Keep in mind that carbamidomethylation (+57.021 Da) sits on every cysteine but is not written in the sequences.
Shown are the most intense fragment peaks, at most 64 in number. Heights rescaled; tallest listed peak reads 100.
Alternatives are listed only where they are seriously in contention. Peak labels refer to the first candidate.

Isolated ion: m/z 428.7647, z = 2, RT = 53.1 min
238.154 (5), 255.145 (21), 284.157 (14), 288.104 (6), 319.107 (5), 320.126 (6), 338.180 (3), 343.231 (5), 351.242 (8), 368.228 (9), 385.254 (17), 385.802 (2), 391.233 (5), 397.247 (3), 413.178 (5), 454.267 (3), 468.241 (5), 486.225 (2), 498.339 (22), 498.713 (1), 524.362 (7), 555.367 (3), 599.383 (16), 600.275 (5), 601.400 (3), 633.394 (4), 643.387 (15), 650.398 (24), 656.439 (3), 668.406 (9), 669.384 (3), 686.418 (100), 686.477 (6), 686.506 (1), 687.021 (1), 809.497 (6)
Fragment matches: y(3) +LPR (385.254); y(4) +L (498.339); y(5) +T (599.383); y(6) +S (686.418); y(2)-NH3 (255.145); y(3)-NH3 (368.228); y(6)-H2O (668.406); y(6)-NH3 (669.384); b(5)-H2O (454.267)
Candidate: GISTLLPR 0.99
Monoisotopic mass: 855.5178 Da; Intensity explained: 56%; Cleavages seen: 4 of 7; Stretches of unproven order: G1-I2, L6-R8

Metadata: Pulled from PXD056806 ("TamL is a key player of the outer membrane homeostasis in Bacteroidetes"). Biological source: Flavobacterium johnsoniae. Recorded for this sample: medium: CYE medium. Enzymatic digestion was performed using trypsin. The data come from timsTOF Pro.